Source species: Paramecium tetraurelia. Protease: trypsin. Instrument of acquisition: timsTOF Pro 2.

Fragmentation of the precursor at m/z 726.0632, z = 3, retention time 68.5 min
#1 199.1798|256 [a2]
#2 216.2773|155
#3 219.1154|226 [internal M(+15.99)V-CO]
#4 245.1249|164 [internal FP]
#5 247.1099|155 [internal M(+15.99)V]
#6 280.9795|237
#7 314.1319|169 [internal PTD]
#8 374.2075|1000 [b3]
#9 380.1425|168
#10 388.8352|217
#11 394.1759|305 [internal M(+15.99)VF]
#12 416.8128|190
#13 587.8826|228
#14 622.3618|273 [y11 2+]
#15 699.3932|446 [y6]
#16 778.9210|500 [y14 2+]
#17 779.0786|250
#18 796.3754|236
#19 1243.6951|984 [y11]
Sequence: LIM(+15.99)VFPTDPFATKPQVVEK [about even]
Precursor neutral mass: 2175.168 Da